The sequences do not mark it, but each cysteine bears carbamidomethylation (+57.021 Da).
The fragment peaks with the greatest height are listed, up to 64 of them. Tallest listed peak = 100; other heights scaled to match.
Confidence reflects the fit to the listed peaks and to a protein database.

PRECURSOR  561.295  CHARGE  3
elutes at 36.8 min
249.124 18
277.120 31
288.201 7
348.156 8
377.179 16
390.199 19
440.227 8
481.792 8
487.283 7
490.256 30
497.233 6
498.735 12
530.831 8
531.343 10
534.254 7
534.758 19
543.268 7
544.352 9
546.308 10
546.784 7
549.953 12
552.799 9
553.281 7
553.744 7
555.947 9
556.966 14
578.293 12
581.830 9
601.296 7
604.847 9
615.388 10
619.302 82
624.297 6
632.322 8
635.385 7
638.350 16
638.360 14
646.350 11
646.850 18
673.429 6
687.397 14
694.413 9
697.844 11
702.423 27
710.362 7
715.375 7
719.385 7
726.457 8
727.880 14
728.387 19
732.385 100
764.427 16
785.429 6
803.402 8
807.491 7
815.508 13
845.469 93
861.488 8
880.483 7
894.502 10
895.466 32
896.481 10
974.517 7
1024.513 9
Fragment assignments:
544.352,y4
615.388,y5 +A
702.423,y6 +S
815.508,y7 +L
481.792,y8(2+) +F
546.308,y9(2+) +E
581.830,y10(2+) +A
646.350,y11(2+) +E
727.880,y12(2+) +Y
728.387,y12(2+) isotope
Rank 1: NLYEAEFLSAQLKR
Confidence in the match: 45%
Runners-up: NLYEAEFLSAQIKR, 45%

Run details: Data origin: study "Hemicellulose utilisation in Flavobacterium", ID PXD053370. This one is from Flavobacterium sp. F52. Sample conditions: material: whole cells; medium: minimal A medium with glucose. The proteins were cleaved with trypsin. Acquired on Orbitrap Fusion.